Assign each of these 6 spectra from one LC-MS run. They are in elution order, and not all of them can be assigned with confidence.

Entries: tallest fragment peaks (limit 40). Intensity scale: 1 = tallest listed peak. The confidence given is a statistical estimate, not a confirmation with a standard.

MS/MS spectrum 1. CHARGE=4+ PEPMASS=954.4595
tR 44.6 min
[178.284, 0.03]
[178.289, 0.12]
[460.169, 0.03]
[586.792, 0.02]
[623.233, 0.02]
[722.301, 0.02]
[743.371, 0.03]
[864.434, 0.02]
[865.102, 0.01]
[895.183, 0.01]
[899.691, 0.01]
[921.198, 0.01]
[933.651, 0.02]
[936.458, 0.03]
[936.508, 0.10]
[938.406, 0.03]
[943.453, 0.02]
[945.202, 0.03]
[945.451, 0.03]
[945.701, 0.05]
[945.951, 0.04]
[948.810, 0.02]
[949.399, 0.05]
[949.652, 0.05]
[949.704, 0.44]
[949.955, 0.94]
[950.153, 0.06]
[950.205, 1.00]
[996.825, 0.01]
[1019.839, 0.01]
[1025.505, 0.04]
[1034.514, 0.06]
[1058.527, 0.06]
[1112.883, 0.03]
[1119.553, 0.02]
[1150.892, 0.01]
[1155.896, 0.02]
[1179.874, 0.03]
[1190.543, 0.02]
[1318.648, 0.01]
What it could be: no confident match
Neutral mass: 3813.809 Da

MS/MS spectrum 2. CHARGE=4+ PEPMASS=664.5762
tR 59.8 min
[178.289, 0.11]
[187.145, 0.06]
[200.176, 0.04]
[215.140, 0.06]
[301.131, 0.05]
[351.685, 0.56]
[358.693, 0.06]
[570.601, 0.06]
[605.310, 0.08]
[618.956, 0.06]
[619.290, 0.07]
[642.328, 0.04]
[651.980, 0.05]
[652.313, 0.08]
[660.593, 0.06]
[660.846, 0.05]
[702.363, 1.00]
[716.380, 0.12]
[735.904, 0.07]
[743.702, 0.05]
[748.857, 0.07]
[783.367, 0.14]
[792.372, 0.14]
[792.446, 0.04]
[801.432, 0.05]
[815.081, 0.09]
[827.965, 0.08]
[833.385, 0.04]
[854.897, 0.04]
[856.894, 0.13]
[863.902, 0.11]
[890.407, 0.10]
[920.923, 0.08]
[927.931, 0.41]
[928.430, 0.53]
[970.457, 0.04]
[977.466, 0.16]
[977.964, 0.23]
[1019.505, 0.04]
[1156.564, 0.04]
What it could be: no confident match
Neutral mass: 2654.276 Da

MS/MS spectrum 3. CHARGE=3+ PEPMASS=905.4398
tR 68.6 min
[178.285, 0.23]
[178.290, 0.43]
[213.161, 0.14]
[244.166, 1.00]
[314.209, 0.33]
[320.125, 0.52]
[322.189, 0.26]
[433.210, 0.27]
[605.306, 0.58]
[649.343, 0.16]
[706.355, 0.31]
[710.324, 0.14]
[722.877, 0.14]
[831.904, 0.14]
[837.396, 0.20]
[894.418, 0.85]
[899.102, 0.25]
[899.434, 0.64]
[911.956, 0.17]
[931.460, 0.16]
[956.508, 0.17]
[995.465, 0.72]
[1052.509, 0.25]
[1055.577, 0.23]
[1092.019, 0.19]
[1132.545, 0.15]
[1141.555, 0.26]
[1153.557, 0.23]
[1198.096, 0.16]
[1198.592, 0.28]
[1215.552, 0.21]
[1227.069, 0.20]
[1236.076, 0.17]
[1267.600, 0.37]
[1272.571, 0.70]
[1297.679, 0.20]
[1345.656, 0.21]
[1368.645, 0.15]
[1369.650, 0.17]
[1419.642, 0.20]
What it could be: unknown
Neutral mass: 2713.298 Da
Seems to contain ions of: VLIEATSNQVNQFGGYTGMTPADFR [z=3] - b2+ 213.161 | y2+ 322.189 | y5+ 605.306 | y6+ 706.355 | y7+ 837.396 | y8+ 894.418 | b9+ 956.508 | y9+ 995.465 | b10+ 1055.577 | y11+ 1215.552 | y12+ 1272.571 | b12+ 1297.679 | y13+ 1419.642

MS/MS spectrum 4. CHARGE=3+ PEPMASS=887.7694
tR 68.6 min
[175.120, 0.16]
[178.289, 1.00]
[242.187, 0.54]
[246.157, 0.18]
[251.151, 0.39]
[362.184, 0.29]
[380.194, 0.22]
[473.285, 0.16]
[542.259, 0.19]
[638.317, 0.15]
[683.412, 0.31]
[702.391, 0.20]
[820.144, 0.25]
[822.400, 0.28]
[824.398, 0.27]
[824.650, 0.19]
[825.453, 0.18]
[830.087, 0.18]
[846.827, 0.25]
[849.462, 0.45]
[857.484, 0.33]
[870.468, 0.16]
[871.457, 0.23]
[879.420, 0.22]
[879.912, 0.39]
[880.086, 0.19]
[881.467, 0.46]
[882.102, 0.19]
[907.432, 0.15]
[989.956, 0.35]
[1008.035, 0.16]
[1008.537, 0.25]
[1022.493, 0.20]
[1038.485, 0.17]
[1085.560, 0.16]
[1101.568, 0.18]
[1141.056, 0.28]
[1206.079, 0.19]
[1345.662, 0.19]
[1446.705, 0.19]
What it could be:
- LTGGLQLPNDETGDC(cam)QLFTQNLAR (0.90)
Modifications: carbamidomethylation on C15
Formula: C112H181N33O40S
Calculated monoisotopic mass: 2660.2864 Da
Intensity explained: 19%
Bonds covered: 6 of 23
Species: Escherichia coli
Neutral mass: 2660.286 Da
Fragment matches: y7+ 849.462 | y17++ 989.956 | b7+ 683.412 | y6+ 702.391 | precursor-NH3+++ 882.102 | y2+ 246.157 | y4+ 473.285 | y1+ 175.120

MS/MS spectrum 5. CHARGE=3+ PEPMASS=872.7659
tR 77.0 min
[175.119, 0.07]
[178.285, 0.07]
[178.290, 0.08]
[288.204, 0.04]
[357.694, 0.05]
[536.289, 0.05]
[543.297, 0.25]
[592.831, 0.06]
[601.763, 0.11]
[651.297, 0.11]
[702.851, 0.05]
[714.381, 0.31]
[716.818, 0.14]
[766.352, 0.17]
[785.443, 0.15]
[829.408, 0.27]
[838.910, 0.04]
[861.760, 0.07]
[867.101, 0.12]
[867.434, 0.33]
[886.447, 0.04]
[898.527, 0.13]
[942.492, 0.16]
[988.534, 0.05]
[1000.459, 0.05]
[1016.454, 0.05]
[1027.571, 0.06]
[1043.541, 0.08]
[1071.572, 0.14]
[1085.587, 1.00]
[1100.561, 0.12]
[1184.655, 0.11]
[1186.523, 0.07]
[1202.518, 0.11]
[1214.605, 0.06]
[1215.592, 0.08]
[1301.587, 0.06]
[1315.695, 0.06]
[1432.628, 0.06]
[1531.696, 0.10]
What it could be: unidentified
Neutral mass: 2615.276 Da
Seems to contain ions of: TDLDKLVIEM(ox)ETNGTIDPEEAIR [z=3] - y1+ 175.119 | y2+ 288.204 | y6+ 714.381 | b7+ 785.443 | y7+ 829.408 | b8+ 898.527 | y8+ 942.492 | b9+ 1027.571 | y9+ 1043.541 | y10+ 1100.561 | y11+ 1214.605

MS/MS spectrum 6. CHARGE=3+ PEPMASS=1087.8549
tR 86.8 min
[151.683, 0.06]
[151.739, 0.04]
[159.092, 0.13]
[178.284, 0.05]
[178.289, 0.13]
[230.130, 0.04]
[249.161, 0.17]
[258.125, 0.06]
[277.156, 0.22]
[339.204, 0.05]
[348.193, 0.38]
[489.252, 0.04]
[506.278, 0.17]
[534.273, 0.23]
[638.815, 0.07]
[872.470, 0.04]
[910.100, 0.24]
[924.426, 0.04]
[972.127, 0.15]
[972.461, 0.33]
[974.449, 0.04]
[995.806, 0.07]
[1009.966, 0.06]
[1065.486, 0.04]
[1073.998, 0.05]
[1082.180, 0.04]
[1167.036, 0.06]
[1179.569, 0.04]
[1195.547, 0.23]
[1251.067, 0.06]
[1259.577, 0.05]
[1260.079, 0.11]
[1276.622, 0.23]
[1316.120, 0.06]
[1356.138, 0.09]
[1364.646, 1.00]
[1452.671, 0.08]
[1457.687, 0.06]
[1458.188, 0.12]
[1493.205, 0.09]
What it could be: no confident match
Neutral mass: 3260.543 Da

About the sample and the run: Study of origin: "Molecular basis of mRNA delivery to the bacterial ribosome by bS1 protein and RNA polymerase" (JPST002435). Species: Escherichia coli. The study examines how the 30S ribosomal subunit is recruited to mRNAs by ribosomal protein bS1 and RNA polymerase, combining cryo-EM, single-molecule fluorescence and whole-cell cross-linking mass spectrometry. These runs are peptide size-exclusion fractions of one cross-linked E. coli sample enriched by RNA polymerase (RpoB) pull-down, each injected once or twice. Conditions of this sample: fraction: peptide SEC fraction 7. Proteins were proteolysed with trypsin. The mass spectrometer used was Orbitrap Fusion Lumos, with HCD as the fragmentation method.